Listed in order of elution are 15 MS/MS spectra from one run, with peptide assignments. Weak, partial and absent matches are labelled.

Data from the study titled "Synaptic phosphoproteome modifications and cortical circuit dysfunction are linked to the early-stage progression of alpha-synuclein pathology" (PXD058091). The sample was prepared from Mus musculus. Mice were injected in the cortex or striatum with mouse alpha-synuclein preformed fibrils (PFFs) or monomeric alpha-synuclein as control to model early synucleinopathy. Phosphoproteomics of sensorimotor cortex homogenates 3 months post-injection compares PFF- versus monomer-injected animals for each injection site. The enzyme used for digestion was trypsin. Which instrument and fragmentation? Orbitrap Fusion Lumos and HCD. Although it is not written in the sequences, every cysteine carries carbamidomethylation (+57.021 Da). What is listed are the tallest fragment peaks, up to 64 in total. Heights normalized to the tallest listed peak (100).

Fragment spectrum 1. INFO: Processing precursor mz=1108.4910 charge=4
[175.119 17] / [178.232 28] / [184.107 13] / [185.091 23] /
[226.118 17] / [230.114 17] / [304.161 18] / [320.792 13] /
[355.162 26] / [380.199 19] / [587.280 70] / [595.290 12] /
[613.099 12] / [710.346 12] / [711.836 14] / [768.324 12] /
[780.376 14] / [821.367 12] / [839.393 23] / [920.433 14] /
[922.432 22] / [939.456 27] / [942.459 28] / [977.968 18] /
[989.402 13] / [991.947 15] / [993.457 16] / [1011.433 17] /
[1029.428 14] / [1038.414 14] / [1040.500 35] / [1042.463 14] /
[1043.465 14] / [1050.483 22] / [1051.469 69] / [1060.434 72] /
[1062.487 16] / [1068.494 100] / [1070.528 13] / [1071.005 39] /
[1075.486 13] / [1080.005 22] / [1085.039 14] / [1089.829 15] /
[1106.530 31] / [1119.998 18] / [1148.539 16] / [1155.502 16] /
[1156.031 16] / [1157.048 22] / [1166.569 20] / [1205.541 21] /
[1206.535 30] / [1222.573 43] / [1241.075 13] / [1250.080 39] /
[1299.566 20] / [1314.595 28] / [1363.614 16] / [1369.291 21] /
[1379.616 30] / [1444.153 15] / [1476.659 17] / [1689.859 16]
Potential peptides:
* QTPERPTEEPGPQEEEGETAGEAPQVHHAATERTS(ph)PGEER (confidence 75%)
* QTPERPTEEPGPQEEEGETAGEAPQVHHAATERT(ph)SPGEER (confidence 10%)
* QTPERPTEEPGPQEEEGETAGEAPQVHHAAT(ph)ERTSPGEER (confidence 5%)
Same sequence; the site is what is uncertain.
Taxon: Mus musculus
Annotated peaks (top candidate):
175.119: y1
226.118: int PQ
230.114: b2
304.161: y2
355.162: int PQE
587.280: y5
595.290: b5-NH3
710.346: int PERPTE
711.836: y13-H3PO4^2+
780.376: y14-H3PO4^2+
922.432: b8-NH3
939.456: b8
942.459: y17-H3PO4^2+
977.968: y18-H3PO4^2+
1011.433: y8
1040.500: a9
1050.483: b9-H2O
1051.469: b9-NH3
1068.494: b9
1071.005: y20-H3PO4^2+
1106.530: y21-H3PO4^2+
1119.998: y20^2+
1148.539: b10-NH3
1155.502: y21^2+
1157.048: y22-H3PO4^2+
1205.541: b11-NH3
1206.535: b11-NH3 isotope
1222.573: b11
1250.080: y24-H3PO4^2+
1314.595: b36^3+
1363.614: y25^2+

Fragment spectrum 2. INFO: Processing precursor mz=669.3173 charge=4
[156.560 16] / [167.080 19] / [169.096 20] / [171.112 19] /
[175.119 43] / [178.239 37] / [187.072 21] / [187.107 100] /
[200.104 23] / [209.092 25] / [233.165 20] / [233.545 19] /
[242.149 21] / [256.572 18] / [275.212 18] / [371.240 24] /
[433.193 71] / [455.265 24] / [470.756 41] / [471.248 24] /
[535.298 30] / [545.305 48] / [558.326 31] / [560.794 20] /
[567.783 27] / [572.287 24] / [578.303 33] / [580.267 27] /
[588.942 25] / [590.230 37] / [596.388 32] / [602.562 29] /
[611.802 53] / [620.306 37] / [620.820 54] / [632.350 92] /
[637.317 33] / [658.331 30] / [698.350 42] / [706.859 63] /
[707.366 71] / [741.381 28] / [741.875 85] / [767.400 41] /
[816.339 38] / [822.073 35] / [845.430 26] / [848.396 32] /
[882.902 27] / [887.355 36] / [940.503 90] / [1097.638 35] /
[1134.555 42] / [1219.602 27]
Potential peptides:
* EGASLLSHS(ph)PGTSSQSQPCSPKPVR (confidence 35%)
* EGAS(ph)LLSHSPGTSSQSQPCSPKPVR (confidence 20%)
* EGASLLS(ph)HSPGTSSQSQPCSPKPVR (confidence 10%)
* EGASLLSHSPGTS(ph)SQSQPCSPKPVR (confidence 10%)
Same sequence; the site is what is uncertain.
Annotated peaks (top candidate):
175.119: y1
187.072: b2
371.240: y3
470.756: y8^2+
578.303: y10^2+
596.388: y5
940.503: y8

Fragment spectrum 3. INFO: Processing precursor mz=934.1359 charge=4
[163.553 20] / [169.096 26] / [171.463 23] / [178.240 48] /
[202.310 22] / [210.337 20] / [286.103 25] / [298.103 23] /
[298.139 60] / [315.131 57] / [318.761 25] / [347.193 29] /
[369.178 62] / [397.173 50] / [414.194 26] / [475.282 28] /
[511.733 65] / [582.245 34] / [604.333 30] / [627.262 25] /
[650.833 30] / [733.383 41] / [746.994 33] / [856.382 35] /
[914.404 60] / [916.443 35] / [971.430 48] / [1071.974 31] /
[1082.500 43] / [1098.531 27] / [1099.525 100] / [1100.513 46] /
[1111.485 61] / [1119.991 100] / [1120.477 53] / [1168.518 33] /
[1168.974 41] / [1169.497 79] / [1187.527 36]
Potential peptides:
* QADVADQQTTELPAENGETENQS(ph)PAS(ph)EEEKEAK (confidence 75%)
* QADVADQQTTELPAENGET(ph)ENQSPAS(ph)EEEKEAK (confidence 10%)
Same sequence; the site is what is uncertain.
Taxon: Mus musculus
Annotated peaks (top candidate):
298.103: b3-NH3
298.139: int PAE
315.131: b3
347.193: y3
397.173: b4-NH3
414.194: b4
475.282: y4
582.245: b6-H2O
604.333: y5
733.383: y6
856.382: b8
1099.525: y10-H3PO4
1169.497: b11-H2O
1187.527: b11

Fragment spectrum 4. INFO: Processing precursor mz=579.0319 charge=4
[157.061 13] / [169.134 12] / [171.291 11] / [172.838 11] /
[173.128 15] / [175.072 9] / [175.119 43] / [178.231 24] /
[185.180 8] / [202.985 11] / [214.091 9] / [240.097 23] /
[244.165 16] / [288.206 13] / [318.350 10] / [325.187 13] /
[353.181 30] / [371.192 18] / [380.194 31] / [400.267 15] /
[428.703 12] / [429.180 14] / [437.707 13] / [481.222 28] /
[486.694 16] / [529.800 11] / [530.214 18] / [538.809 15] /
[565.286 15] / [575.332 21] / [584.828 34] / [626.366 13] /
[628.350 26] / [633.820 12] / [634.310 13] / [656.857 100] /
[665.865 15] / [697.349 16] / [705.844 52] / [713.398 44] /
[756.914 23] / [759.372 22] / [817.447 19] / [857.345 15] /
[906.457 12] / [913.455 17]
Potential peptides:
* EQLMNSSLGSGT(ph)ASLRSNPKR (confidence 35%)
* EQLMNSSLGSGTASLRS(ph)NPKR (confidence 30%)
* EQLMNSSLGSGTAS(ph)LRSNPKR (confidence 25%)
Same sequence; the site is what is uncertain.
Taxon: Mus musculus
Annotated peaks (top candidate):
157.061: int SS-H2O
175.072: int SS
175.119: y1
240.097: b2-H2O
353.181: b3-H2O
371.192: b3
400.267: y3
584.828: y11-H3PO4^2+
628.350: y12-H3PO4^2+
633.820: y11^2+
656.857: y13-H3PO4^2+
705.844: y13^2+
713.398: y14-H3PO4^2+
756.914: y15-H3PO4^2+

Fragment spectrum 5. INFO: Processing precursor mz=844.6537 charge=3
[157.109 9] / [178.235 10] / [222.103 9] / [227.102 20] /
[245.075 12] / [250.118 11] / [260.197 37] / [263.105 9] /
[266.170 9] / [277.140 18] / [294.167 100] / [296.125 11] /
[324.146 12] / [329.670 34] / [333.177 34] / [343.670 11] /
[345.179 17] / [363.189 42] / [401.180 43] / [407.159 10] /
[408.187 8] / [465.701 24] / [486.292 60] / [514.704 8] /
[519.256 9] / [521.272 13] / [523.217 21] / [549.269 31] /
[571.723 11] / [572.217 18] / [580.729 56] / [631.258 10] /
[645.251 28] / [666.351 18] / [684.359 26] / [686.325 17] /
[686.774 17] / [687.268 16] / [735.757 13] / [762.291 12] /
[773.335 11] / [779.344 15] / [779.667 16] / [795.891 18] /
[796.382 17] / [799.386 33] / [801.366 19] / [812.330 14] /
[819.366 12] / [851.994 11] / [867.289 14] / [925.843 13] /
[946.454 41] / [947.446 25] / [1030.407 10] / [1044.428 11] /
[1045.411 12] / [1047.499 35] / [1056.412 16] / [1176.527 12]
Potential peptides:
* RHS(ph)WHDEDDETFDES(ph)PELK (confidence 99%)
Chemical formula: C101H144N28O45P2
Matched intensity: 64%
Taxon: Mus musculus
Annotated peaks:
227.102: int PE
245.075: int DE
260.197: y2
263.105: int FD
266.170: a2
277.140: b2-NH3
294.167: b2
324.146: int WH
343.670: b5-H3PO4^2+
363.189: b3-H3PO4
401.180: b6-H3PO4^2+
465.701: b7-H3PO4^2+
486.292: y4
523.217: b8-H3PO4^2+
549.269: b4-H3PO4
580.729: b9-H3PO4^2+
645.251: b10-H3PO4^2+
684.359: y6-H3PO4
686.325: b5-H3PO4
686.774: y11-NH3^2+
735.757: b11-H2O^2+
799.386: y7-H3PO4
801.366: b6-H3PO4
867.289: b13-NH3^2+
946.454: y8-H3PO4
1044.428: y8
1045.411: b8-H3PO4
1047.499: y9-H3PO4
1176.527: y10-H3PO4

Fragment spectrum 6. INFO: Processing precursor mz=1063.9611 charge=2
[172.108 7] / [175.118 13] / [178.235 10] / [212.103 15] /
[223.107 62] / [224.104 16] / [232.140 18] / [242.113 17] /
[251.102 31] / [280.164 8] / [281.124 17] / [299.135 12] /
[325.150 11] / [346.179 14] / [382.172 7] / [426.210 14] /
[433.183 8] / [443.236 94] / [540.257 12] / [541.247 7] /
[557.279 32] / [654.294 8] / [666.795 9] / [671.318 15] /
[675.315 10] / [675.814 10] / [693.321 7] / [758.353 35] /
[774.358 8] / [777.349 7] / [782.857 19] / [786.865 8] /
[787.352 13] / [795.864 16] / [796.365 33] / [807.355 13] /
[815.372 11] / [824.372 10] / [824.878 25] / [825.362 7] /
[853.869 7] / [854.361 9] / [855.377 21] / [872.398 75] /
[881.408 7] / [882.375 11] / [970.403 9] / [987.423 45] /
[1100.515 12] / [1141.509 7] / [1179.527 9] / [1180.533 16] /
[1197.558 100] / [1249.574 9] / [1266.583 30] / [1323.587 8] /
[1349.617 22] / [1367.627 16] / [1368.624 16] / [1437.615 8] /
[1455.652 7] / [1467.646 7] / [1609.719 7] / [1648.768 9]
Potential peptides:
* SYLGPGSTS(ph)PLDNSNNPNGR (confidence 98%)
Chemical formula: C84H132N27O36P
Matched intensity: 66%
Taxon: Mus musculus
Annotated peaks:
175.118: y1
212.103: int NP
223.107: a2
224.104: int PGS-H2O
232.140: y2
242.113: int PGS
251.102: b2
299.135: int GPGS
346.179: y3
426.210: y4-NH3
443.236: y4
540.257: y5-NH3
557.279: y5
654.294: y6-NH3
671.318: y6
758.353: y7
853.869: y16^2+
855.377: y8-NH3
872.398: y8
882.375: y17^2+
970.403: y9-NH3
987.423: y9
1100.515: y10
1180.533: y11-NH3
1197.558: y11
1266.583: y12-H3PO4
1367.627: y13-H3PO4
1368.624: y13-H3PO4 isotope

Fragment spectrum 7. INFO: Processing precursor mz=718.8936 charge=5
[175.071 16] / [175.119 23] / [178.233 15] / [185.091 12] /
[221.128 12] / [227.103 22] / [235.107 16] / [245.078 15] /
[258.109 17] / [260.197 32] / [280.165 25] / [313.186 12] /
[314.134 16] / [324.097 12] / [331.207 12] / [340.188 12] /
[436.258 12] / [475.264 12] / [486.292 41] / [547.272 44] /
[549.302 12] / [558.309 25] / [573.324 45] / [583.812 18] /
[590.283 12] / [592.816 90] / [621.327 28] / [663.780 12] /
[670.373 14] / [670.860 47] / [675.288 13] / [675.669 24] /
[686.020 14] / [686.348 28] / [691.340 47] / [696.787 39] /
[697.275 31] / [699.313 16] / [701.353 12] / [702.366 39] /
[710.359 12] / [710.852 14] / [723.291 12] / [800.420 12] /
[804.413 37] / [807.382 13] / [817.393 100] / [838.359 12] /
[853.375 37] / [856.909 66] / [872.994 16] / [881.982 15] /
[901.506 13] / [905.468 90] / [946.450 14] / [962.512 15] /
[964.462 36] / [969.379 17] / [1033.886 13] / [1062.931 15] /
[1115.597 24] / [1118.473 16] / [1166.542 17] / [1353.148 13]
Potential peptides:
* SSTSFDDDAGRRHS(ph)WHDEDDETFDESPELK (confidence 15%)
* SSTS(ph)FDDDAGRRHSWHDEDDETFDESPELK (confidence 15%)
* SST(ph)SFDDDAGRRHSWHDEDDETFDESPELK (confidence 10%)
* SSTSFDDDAGRRHSWHDEDDET(ph)FDESPELK (confidence 5%)
Same sequence; the site is what is uncertain.
Annotated peaks (top candidate):
175.071: b2
258.109: b3-H2O
260.197: y2
314.134: int ESP
340.188: int PEL
486.292: y4
573.324: y5
702.366: y6
817.393: y7
946.450: y8-H2O
964.462: y8

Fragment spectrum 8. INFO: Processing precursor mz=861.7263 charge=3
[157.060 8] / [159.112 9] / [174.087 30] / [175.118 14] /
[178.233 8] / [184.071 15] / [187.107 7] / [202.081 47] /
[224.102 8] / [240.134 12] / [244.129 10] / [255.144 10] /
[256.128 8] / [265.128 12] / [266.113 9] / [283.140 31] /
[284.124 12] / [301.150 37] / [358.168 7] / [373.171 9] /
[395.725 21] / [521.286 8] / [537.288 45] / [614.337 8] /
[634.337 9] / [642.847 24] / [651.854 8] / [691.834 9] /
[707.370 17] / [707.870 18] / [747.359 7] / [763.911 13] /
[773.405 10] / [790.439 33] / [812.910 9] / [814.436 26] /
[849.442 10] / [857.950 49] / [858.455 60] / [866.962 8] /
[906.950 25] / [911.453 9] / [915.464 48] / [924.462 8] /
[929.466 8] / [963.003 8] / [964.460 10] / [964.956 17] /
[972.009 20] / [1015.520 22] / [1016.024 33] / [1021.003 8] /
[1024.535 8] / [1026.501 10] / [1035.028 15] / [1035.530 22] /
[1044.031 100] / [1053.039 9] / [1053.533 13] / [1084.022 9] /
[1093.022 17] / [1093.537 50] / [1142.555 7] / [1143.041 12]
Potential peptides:
* NSVGSLDSTIEGSVIS(ph)S(ph)PRPHQR (confidence 45%)
* NSVGSLDSTIEGS(ph)VISS(ph)PRPHQR (confidence 30%)
* NSVGSLDS(ph)TIEGSVISS(ph)PRPHQR (confidence 10%)
* NSVGSLDST(ph)IEGSVISS(ph)PRPHQR (confidence 5%)
Same sequence; the site is what is uncertain.
Taxon: Mus musculus
Annotated peaks (top candidate):
174.087: a2
175.118: y1
184.071: b2-H2O
202.081: b2
244.129: int SVG
283.140: b3-H2O
284.124: b3-NH3
301.150: b3
358.168: b4
373.171: int GSLD
395.725: y6^2+
537.288: y4
691.834: y12-H3PO4^2+
773.405: y6-NH3
790.439: y6
906.950: y16-H3PO4^2+
964.460: y17-H3PO4^2+
964.956: y17-H3PO4^2+ isotope
1021.003: y18-H3PO4^2+
1093.022: y20-H3PO4^2+
1142.555: y21-H3PO4^2+

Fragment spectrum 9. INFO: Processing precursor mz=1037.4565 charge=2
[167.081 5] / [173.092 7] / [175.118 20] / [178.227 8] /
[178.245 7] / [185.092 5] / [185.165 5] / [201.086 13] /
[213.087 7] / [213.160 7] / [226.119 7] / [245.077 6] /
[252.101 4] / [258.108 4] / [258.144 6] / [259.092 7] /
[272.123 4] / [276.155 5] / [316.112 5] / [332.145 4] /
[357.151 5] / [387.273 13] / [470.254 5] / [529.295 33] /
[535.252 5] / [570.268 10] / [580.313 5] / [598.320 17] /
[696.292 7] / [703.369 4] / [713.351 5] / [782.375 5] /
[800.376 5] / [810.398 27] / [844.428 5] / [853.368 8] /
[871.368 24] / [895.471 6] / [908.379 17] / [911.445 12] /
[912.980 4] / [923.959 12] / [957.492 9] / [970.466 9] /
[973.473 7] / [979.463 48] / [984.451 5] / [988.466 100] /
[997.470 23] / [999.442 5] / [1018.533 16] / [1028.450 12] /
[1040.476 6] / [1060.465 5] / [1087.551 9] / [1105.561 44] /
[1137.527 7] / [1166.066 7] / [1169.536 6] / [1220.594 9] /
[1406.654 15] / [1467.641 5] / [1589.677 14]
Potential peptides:
* ETRNS(ph)WDSPAFSNDVIR (confidence 75%)
* ET(ph)RNSWDSPAFSNDVIR (confidence 20%)
Same sequence; the site is what is uncertain.
Taxon: Mus musculus
Annotated peaks (top candidate):
167.081: int SP-H2O
175.118: y1
185.092: int SP
185.165: int VI-CO
213.087: b2-H2O
213.160: int VI
387.273: y3
570.268: b5-H3PO4
598.320: y5-H2O
703.369: y6
871.368: b7-H3PO4
923.959: y16-H3PO4^2+
988.466: prec-H3PO4^2+
1018.533: y9
1028.450: prec-H2O^2+
1087.551: y10-H2O
1105.561: y10
1220.594: y11
1406.654: y12
1589.677: b14-H3PO4

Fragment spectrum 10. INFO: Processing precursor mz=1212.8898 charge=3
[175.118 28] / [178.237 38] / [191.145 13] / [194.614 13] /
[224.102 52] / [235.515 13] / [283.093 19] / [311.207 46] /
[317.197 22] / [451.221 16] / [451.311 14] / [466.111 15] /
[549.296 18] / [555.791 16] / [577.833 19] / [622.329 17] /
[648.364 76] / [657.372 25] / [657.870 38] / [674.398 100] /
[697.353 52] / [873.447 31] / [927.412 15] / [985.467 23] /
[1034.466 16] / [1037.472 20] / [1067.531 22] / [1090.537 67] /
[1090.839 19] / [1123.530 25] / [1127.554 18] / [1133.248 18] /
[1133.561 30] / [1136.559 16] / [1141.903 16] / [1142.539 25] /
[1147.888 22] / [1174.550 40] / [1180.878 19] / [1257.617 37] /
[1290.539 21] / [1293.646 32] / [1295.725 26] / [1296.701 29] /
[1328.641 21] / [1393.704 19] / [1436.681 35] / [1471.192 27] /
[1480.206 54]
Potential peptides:
* ATSLKS(ph)SEAAGSSSLISHCSSDPADRLS(ph)PFLAAR (confidence 10%)
* ATSLKSS(ph)EAAGSSSLISHCSSDPADRLS(ph)PFLAAR (confidence 10%)
* ATS(ph)LKSSEAAGSSSLISHCSSDPADRLS(ph)PFLAAR (confidence 10%)
* ATSLKSSEAAGSSSLIS(ph)HCSSDPADRLS(ph)PFLAAR (confidence 5%)
Same sequence; the site is what is uncertain.
Annotated peaks (top candidate):
175.118: y1
317.197: y3
555.791: y9^2+
648.364: y12-H3PO4^2+
657.372: y6-NH3
674.398: y6
697.353: y12^2+
1295.725: y12-H3PO4
1393.704: y12

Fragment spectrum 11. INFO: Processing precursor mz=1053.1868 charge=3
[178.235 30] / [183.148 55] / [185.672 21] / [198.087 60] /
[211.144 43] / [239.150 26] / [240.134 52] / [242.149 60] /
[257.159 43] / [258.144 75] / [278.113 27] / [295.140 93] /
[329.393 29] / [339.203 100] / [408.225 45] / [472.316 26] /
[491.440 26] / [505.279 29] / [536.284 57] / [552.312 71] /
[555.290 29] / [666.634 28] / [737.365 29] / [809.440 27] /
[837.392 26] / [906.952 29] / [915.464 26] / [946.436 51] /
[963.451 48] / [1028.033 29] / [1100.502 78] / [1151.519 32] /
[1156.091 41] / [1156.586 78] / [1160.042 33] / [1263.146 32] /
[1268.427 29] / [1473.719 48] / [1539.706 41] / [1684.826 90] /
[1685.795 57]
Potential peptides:
* S(ph)QPLQNVSAVLQKPNPLYHQNTDMVQK (confidence 90%)
Chemical formula: C134H218N39O45PS
Matched intensity: 61%
Taxon: Mus musculus
Annotated peaks:
183.148: int PL-CO
198.087: b2-H3PO4
211.144: int PL
242.149: int LQ
257.159: y2-H2O
258.144: y2-NH3
295.140: b3-H3PO4
408.225: b4-H3PO4
505.279: y4
536.284: b5-H3PO4
552.312: int PLQNV
737.365: b13^2+
906.952: y15^2+
946.436: y8-NH3
963.451: y8
1100.502: y9
1156.091: y20^2+
1156.586: y20^2+ isotope
1473.719: b13
1684.826: b15

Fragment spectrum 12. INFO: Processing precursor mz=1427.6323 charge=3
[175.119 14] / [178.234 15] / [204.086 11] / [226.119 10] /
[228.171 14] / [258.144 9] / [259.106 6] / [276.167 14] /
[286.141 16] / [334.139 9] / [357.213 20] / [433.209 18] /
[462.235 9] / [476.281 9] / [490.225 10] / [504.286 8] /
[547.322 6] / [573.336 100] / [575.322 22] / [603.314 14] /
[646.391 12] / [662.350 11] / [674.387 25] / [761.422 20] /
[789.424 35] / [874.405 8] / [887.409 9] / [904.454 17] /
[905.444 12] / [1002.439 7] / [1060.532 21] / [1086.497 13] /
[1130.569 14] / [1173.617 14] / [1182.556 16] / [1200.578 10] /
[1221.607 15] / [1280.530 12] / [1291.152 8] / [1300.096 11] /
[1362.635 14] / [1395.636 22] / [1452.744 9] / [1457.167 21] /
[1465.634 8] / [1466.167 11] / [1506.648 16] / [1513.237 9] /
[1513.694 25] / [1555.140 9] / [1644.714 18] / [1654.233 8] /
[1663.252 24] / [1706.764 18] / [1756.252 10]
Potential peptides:
* VKEFGISPSDIPFSQGGGSRPDLS(ph)PSYDYDDFS(ph)PSITR (confidence 40%)
* VKEFGISPSDIPFS(ph)QGGGSRPDLSPSYDYDDFS(ph)PSITR (confidence 40%)
* VKEFGISPSDIPFSQGGGS(ph)RPDLSPSYDYDDFS(ph)PSITR (confidence 10%)
Same sequence; the site is what is uncertain.
Taxon: Mus musculus
Annotated peaks (top candidate):
175.119: y1
228.171: b2
258.144: int KE
259.106: int GGGS
276.167: y2
334.139: int EFG
357.213: b3
462.235: int KEFG
476.281: y4
504.286: b4
573.336: y5
646.391: a6
674.387: b6
761.422: b7
789.424: y7-H3PO4
887.409: y7
904.454: y8-H3PO4
1002.439: y8
1060.532: b10
1173.617: b11
1182.556: y10-H3PO4
1280.530: y10
1644.714: y14-H3PO4

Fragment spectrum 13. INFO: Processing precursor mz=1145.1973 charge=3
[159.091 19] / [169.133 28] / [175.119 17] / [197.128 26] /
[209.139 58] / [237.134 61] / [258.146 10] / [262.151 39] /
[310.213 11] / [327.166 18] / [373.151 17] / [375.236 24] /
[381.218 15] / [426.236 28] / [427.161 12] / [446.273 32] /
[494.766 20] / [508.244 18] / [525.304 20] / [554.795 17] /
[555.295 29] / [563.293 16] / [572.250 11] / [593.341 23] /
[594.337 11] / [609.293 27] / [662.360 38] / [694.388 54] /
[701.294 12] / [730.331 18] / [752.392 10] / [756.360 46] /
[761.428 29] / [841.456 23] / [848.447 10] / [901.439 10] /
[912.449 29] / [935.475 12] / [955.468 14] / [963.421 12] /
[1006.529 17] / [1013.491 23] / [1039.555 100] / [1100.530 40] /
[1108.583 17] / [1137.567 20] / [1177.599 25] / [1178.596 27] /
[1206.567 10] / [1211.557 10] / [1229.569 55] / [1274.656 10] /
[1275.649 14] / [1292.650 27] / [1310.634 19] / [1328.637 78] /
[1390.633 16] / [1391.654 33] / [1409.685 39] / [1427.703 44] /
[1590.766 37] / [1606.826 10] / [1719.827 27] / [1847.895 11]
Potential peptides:
* HVPASAVVSSAMNSAPVLGTS(ph)PSS(ph)PTFTFALSR (confidence 95%)
Chemical formula: C144H231N39O52P2S
Matched intensity: 53%
Taxon: Mus musculus
Annotated peaks:
169.133: int VP-CO
175.119: y1
197.128: int VP
209.139: a2
237.134: b2
258.146: int SAV
262.151: y2
310.213: int PVL
327.166: int PASA
375.236: y3
381.218: b8^2+
426.236: int PASAV
446.273: y4
494.766: b11-H2O^2+
525.304: int PASAVV
554.795: y10-H3PO4^2+
563.293: b6
593.341: y5
662.360: b7
694.388: y6
730.331: y13-H3PO4^2+
761.428: b8
841.456: y7
1006.529: b11
1039.555: y9
1108.583: y10-H3PO4
1137.567: b12
1206.567: y10
1292.650: y12-H3PO4
1390.633: y12
1409.685: b15
Likely also present: WGEAGAEYVVESTGVFTTMEK, charge 2, m/z 1146.03; its peaks: b3 373.151, y4 508.244, b6 572.250, y5 609.293, b7 701.294, y6 756.360, y8 912.449, b9 963.421, y9 1013.491, y10 1100.530, y11 1229.569, y12 1328.637, y13 1427.703, y14 1590.766

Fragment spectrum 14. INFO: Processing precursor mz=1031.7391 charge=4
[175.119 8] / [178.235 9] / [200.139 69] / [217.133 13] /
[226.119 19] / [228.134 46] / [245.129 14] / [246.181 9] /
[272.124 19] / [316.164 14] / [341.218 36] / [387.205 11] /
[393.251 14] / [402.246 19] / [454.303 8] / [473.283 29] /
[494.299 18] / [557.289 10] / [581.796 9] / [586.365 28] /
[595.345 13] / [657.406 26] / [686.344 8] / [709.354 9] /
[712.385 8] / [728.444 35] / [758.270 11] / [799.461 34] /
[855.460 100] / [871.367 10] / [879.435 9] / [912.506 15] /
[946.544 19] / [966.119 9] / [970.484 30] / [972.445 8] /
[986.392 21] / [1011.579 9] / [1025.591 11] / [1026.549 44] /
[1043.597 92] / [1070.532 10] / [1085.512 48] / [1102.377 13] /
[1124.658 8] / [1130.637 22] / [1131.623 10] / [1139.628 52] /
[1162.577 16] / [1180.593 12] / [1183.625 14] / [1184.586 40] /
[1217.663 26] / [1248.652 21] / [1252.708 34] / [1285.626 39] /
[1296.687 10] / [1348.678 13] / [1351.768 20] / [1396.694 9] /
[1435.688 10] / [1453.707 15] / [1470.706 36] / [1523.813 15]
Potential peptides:
* S(ph)SQGSSMEIDPQATEPGQLRPDDSLTVSSPFAAAIAGAVR (confidence 25%)
* SSQGS(ph)SMEIDPQATEPGQLRPDDSLTVSSPFAAAIAGAVR (confidence 25%)
* SSQGSS(ph)MEIDPQATEPGQLRPDDSLTVSSPFAAAIAGAVR (confidence 20%)
* SS(ph)QGSSMEIDPQATEPGQLRPDDSLTVSSPFAAAIAGAVR (confidence 20%)
Same sequence; the site is what is uncertain.
Taxon: Mus musculus
Annotated peaks (top candidate):
175.119: y1
272.124: int SSP
316.164: int PFA
387.205: int PFAA
402.246: y4
473.283: y5
586.365: y6
657.406: y7
728.444: y8
946.544: y10
1043.597: y11
1102.377: b10
1130.637: y12
1217.663: y13
1248.652: y25^2+
Likely also present: NIILEEGKEILVGDVGQTVDDPYTTFVK, charge 3, m/z 1031.54; its peaks: b2 228.134, y2 246.181, b3 341.218, y3 393.251, b4 454.303, y4 494.299, y5 595.345, b6 712.385, y7 855.460, y8 970.484, b9 1026.549, y9 1085.512, b10 1139.628, y10 1184.586, b11 1252.708, y11 1285.626, y13 1470.706

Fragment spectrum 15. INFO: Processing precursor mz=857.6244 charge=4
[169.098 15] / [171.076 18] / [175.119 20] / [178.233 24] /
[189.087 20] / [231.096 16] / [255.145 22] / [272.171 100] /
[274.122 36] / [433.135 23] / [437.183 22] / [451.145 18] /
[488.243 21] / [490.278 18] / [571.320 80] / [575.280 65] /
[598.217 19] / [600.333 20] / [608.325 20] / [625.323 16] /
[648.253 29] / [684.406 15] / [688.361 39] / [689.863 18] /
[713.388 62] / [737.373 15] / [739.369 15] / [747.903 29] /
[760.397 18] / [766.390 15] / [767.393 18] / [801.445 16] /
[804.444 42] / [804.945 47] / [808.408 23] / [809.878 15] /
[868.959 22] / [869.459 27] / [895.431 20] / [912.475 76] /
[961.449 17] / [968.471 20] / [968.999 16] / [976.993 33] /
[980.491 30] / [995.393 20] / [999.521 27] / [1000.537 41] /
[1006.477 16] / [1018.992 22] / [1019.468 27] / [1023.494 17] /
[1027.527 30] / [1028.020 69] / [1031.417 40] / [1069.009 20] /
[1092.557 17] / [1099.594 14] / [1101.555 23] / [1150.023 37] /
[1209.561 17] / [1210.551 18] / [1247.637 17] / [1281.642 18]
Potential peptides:
* STEES(ph)LSEDAFTESELS(ph)PIREELLSSEPR (confidence 55%)
* S(ph)TEESLSEDAFTESELS(ph)PIREELLSSEPR (confidence 20%)
* STEESLS(ph)EDAFTESELS(ph)PIREELLSSEPR (confidence 15%)
* ST(ph)EESLSEDAFTESELS(ph)PIREELLSSEPR (confidence 10%)
Same sequence; the site is what is uncertain.
Taxon: Mus musculus
Annotated peaks (top candidate):
171.076: b2-H2O
175.119: y1
189.087: b2
255.145: y2-NH3
272.171: y2
488.243: y4
575.280: y5
608.325: y10^2+
688.361: y6
713.388: y12^2+
747.903: y13-H3PO4^2+
801.445: y7
804.444: y14-H3PO4^2+
804.945: y14-H3PO4^2+ isotope
868.959: y15-H3PO4^2+
869.459: y15-H3PO4^2+ isotope
912.475: y8-H2O
976.993: y17-H3PO4^2+
1027.527: y18-H3PO4^2+
1028.020: y18-H3PO4^2+ isotope
1031.417: b10-H3PO4